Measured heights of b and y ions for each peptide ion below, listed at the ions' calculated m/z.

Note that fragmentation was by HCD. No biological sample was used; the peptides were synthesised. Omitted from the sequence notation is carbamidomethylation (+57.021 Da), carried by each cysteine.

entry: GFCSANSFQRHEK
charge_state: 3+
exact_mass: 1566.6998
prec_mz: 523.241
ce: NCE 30
mz,RA,annotation
682.312,999,y11++
602.297,529,y10++
523.262,200,y8++
558.781,130,y9++
205.097,100,b2
365.128,40,b3
466.241,30,y7++
147.113,20,y1
276.155,20,y2
569.315,20,y4
697.374,20,y5
844.442,20,y6
931.474,20,y7
1045.517,20,y8
413.214,10,y3
//

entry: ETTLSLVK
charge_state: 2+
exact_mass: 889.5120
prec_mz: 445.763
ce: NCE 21
mz,RA,annotation
446.297,999,y4
660.429,250,y6
147.113,210,y1
559.381,190,y5
330.718,150,y6++
246.181,130,y2
359.265,130,y3
231.098,60,b2
761.477,20,y7
//

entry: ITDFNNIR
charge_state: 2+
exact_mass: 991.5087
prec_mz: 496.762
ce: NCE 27
mz,RA,annotation
778.384,999,y6
879.432,729,y7
663.357,270,y5
215.139,240,b2
516.289,120,y4
440.220,50,y7++
330.166,40,b3
175.119,30,y1
402.246,30,y3
288.203,20,y2
332.182,10,y5++
//

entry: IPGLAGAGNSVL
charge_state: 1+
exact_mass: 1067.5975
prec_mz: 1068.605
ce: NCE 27
mz,RA,annotation
955.521,999,y11
937.510,989,b11
580.345,440,b7
838.442,360,b10
751.410,340,b9
617.325,280,y7
688.362,270,y8
452.287,260,b5
637.367,160,b8
858.468,160,y10
509.308,120,b6
268.166,110,b3
381.250,80,b4
801.446,50,y9
211.144,40,b2
//

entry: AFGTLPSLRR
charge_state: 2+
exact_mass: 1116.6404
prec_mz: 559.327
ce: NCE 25
mz,RA,annotation
628.389,999,y5
175.119,549,y1
943.536,420,b9
450.275,360,y8++
314.698,320,y5++
490.266,250,b5
219.113,240,b2
377.182,240,b4
523.809,200,y9++
899.542,190,y8
741.473,110,y6
276.134,100,b3
371.240,80,y6++
421.764,80,y7++
331.220,40,y2
531.336,40,y4
587.319,30,b6
842.521,20,y7
//

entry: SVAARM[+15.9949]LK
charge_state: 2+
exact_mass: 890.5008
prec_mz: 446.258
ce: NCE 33
mz,RA,annotation
705.408,999,y6
187.108,552,b2
147.113,342,y1
353.207,289,y6++
634.370,210,y5
402.742,158,y7++
258.145,131,b3
485.283,79,b5
632.318,79,b6
745.403,79,b7
260.197,53,y2
563.333,53,y4
407.232,26,y3
804.476,26,y7
//

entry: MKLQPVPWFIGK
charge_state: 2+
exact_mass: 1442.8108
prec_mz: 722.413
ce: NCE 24
mz,RA,annotation
943.540,999,y8
747.419,350,y6
1184.683,320,y10
1240.691,300,b10
204.134,260,y2
317.218,220,y3
501.285,170,b4
697.407,170,b6
1127.607,160,b9
147.113,100,y1
1071.599,70,y9
464.287,60,y4
536.303,50,y9++
980.539,50,b8
260.143,40,b2
//

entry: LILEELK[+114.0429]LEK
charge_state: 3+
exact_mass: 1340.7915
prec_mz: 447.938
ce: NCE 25
mz,RA,annotation
558.319,999,y8++
873.504,460,y6
227.175,400,b2
1002.547,260,y7
631.377,220,y4
389.239,210,y3
614.861,180,y9++
744.461,160,y5
147.113,120,y1
276.155,120,y2
501.777,100,y7++
598.345,100,b5
372.734,40,y5++
340.259,30,b3
437.256,30,y6++
469.302,30,b4
316.192,20,y4++
711.429,20,b6
953.567,20,b7
1115.631,20,y8
//

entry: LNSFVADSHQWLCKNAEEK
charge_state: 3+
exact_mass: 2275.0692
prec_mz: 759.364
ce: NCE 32
mz,RA,annotation
858.394,999,y14++
907.928,809,y15++
228.134,689,b2
1024.978,669,y17++
765.362,410,y12++
315.166,300,b3
276.155,280,y2
981.462,280,y16++
822.875,270,y13++
878.404,230,y7
1177.567,210,y9
1082.000,200,y18++
991.488,170,y8
476.235,160,y4
590.278,150,y5
718.373,130,y6
147.113,120,y1
721.846,110,y11++
405.198,100,y3
1305.626,40,y10
462.235,30,b4
653.316,30,y10++
//

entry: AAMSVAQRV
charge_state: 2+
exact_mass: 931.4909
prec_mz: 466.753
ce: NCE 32
mz,RA,annotation
659.383,999,y6
473.283,689,y4
572.352,400,y5
790.424,380,y7
143.081,170,b2
402.246,110,y3
274.122,50,b3
274.187,50,y2
861.461,50,y8
361.154,40,b4
395.716,20,y7++
118.086,10,y1
286.679,10,y5++
//